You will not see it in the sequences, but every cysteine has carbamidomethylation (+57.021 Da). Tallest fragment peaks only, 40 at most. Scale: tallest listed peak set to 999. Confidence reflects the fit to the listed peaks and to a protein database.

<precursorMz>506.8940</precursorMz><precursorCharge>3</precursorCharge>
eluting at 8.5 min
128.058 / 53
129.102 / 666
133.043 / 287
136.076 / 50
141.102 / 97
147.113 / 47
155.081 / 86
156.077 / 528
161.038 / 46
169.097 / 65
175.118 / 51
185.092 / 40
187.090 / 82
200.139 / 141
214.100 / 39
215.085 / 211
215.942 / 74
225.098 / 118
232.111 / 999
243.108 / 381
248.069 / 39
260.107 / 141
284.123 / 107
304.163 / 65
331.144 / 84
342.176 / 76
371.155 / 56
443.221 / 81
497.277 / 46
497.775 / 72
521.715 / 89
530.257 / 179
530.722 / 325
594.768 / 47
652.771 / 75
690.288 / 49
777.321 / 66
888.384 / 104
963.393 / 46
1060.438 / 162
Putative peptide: CVAKPGESCSTVSH
ID confidence: very high
Alternatives: -
Formula: C60H99N19O23S2
Error: -0.1 ppm
Matched intensity: 68%
Bond coverage: 11 of 13
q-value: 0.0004
Source protein: Prostate and testis expressed protein 4 (Pate4, Q09098)
Residues: 44-57
Species: Mus musculus
Observed mass: 1517.660 Da
Termini: one end was not made by the enzyme
Peak assignments:
128.058 / 53 ?
129.102 / 666 ?
133.043 / 287 a(1)
136.076 / 50 ?
141.102 / 97 ?
147.113 / 47 ?
155.081 / 86 int PG
156.077 / 528 y(1)
161.038 / 46 ?
169.097 / 65 ?
175.118 / 51 ?
185.092 / 40 ?
187.090 / 82 ?
200.139 / 141 int AK
214.100 / 39 ?
215.085 / 211 ?
215.942 / 74 ?
225.098 / 118 y(2)-18
232.111 / 999 a(2)
243.108 / 381 y(2)
248.069 / 39 int SC
260.107 / 141 b(2)
284.123 / 107 int PGE
304.163 / 65 ?
331.144 / 84 b(3)
342.176 / 76 y(3)
371.155 / 56 int PGES
443.221 / 81 y(4)
497.277 / 46 ?
497.775 / 72 ?
521.715 / 89 y(10)-18^2
530.257 / 179 y(5)
530.722 / 325 y(10)^2
594.768 / 47 y(11)^2
652.771 / 75 ?
690.288 / 49 y(6)
777.321 / 66 y(7)
888.384 / 104 ?
963.393 / 46 y(9)
1060.438 / 162 y(10)

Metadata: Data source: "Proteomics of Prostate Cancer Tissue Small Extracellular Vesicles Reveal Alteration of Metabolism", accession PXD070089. Origin (species): Mus musculus. Proteins were proteolysed with trypsin. Fragmentation: HCD; instrument: Q Exactive HF.